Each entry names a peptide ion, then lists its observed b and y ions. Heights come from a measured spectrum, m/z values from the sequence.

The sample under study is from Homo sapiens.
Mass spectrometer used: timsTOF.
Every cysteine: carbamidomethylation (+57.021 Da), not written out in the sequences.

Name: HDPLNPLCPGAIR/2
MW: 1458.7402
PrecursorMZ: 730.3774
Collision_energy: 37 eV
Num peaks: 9
463.230 35 b4
513.314 41 y5
577.273 16 b5
673.345 51 y6
786.429 52 y7
883.482 100 y8
997.525 40 y9
1110.609 35 y10
1207.662 31 y11

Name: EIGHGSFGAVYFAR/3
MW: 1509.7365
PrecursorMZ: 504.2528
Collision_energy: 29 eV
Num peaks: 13
393.224 44 y3
437.214 33 b4
556.288 100 y4
581.268 22 b6
655.356 17 y5
726.393 28 y6
728.336 17 b7
783.415 14 y7
785.358 62 b8
856.395 23 b9
930.483 18 y8
955.463 26 b10
1074.537 31 y10

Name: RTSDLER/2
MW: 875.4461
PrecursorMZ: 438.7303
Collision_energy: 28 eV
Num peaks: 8
304.162 19 y2
345.188 19 b3
417.246 84 y3
460.215 11 b4
532.273 100 y4
619.305 11 y5
702.342 10 b6
720.352 12 y6